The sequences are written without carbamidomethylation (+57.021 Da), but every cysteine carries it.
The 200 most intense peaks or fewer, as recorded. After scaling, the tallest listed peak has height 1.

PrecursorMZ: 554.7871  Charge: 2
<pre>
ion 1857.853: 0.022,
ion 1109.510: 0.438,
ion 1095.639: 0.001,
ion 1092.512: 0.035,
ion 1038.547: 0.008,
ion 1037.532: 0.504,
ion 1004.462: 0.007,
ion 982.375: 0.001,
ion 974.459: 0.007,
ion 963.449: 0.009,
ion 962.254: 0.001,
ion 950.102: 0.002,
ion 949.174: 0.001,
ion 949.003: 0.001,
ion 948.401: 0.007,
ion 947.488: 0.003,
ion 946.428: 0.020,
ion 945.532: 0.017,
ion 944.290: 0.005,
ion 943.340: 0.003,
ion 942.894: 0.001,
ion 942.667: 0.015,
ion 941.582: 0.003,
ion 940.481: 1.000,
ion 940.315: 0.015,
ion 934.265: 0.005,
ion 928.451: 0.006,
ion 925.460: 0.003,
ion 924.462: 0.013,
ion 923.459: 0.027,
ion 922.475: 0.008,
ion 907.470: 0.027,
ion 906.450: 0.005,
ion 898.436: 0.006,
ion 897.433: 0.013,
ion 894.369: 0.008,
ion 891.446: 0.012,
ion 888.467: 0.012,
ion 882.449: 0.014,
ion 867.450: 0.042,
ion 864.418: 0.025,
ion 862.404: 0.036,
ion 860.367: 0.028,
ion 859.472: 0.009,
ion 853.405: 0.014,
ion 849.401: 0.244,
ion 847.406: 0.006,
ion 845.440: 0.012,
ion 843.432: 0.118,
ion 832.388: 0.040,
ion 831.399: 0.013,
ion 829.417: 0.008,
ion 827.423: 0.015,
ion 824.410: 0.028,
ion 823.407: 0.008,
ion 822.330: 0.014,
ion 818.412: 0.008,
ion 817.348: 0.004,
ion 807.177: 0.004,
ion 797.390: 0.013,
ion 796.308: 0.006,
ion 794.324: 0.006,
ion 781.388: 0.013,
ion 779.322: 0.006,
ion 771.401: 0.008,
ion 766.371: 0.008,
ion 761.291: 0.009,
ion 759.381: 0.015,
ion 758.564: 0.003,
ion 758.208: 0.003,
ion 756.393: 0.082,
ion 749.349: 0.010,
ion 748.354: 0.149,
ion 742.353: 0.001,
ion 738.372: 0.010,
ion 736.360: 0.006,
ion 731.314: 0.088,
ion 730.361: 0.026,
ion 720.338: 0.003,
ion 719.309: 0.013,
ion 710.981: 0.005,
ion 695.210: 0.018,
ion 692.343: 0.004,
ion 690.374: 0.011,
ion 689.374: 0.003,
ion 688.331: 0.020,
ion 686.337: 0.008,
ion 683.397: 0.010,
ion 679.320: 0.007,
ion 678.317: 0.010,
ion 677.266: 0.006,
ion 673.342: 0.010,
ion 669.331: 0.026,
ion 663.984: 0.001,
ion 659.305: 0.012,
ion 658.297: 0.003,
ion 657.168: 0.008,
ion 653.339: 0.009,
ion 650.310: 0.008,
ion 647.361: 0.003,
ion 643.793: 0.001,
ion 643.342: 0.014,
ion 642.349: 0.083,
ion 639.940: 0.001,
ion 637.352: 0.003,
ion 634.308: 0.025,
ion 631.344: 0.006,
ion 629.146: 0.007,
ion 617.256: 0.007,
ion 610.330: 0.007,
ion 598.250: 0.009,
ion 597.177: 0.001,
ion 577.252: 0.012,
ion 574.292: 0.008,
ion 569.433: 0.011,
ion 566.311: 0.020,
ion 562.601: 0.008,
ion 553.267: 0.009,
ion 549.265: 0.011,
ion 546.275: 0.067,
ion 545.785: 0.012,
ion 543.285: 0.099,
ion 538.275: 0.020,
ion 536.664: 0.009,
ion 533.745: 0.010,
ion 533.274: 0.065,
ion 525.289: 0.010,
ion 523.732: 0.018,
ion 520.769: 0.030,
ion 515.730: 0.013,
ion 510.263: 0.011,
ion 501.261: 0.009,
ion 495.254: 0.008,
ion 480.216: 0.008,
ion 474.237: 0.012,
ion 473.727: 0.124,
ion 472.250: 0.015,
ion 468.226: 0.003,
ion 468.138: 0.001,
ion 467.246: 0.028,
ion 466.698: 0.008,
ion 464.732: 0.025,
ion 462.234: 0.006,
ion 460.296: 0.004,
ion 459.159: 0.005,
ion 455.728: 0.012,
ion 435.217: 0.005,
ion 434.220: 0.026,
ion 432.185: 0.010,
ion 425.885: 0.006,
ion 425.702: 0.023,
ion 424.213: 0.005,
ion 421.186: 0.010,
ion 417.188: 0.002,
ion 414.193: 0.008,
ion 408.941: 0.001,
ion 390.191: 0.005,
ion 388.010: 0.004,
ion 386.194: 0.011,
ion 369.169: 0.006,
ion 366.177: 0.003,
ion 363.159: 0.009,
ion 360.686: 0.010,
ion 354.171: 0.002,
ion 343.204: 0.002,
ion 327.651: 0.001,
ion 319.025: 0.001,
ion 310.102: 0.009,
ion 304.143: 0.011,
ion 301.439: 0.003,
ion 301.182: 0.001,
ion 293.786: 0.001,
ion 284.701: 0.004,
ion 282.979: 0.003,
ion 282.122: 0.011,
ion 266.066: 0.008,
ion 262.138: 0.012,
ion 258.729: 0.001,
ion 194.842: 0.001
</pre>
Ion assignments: 343.204 y3 +APR | 472.250 y4 +E | 543.285 y5 +A | 642.349 y6 +V | 756.393 y7 +N | 843.432 y8 +S | 940.481 y9 +P | 1037.532 y10 +P | 766.371 b8 | 922.475 y9-H2O | 923.459 y9-NH3 | 462.234 y9-NH3(2+) | 510.263 y10-H2O(2+) | 549.265 b6-NH3 | 748.354 b8-H2O | 738.372 a8 | 545.785 precursor-H2O(2+) | 546.275 precursor-NH3(2+) | 414.193 NVAE internal | 495.254 PPSNV internal | 924.462 y9-NH3 iso1 | 925.460 y9-NH3 iso2
Top hit: APPSNVAEAPR [secure, 99%]
Mods: none | Chemical formula: C47H77N15O16 | Monoisotopic mass: 1107.5673 Da | Mass error: -6.9 ppm | Matched intensity: 48% | Backbone bonds with an ion: 8 of 10 | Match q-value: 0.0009 | Protein match: DUF8035 domain-containing protein (PDIGIT_LOCUS14308, A0A9W4UUS5) | Position in protein: 814-824 | Neutral mass: 1107.560 Da | Residues whose order the peaks leave open: A9-R11

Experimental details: Organism of origin: Periconia digitata. Sample conditions: strain: Y3 (CNCM I-4278); material: mycelium. Protease for the digest: trypsin. Instrument | timsTOF Pro.